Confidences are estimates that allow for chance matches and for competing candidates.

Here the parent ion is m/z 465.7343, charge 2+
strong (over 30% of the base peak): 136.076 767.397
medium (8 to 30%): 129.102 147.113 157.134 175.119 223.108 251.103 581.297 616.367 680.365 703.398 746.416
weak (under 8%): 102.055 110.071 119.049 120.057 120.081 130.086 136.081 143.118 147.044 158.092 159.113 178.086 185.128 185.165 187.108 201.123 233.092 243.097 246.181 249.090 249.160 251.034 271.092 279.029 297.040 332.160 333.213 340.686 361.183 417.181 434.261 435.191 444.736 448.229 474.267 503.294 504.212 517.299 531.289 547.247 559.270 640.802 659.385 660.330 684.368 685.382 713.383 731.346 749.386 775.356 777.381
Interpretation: YSVM[Oxidation]TSVK
Probability correct: 0.99
Runners-up: nothing close
Modified residues: oxidation on M4 | Elemental formula: C40H67N9O14S | Monoisotopic mass: 929.4528 Da | Precursor mass error: +1.3 ppm | Matched intensity: 68% | Backbone bonds with an ion: 7 of 7 | Measured neutral mass: 929.454 Da | Stretches of unproven order: none
Peaks accounted for: 129.102 -> y1-H2O, 130.086 -> y1-NH3, 136.076 -> imm(Y), 147.113 -> y1, 159.113 -> SV-CO internal, 187.108 -> SV internal, 223.108 -> a2, 233.092 -> b2-H2O, 246.181 -> y2, 249.090 -> M[Oxidation]T internal, 251.103 -> b2, 332.160 -> b3-H2O, 333.213 -> y3, 340.686 -> y6^2, 434.261 -> y4, 435.191 -> SVM[Oxidation]T internal, 517.299 -> y5-CH4SO, 581.297 -> y5, 616.367 -> y6-CH4SO, 680.365 -> y6, 703.398 -> y7-CH4SO, 749.386 -> y7-H2O, 767.397 -> y7

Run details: Digestion protease: trypsin. Fragmentation: HCD; instrument: Orbitrap Exploris 480.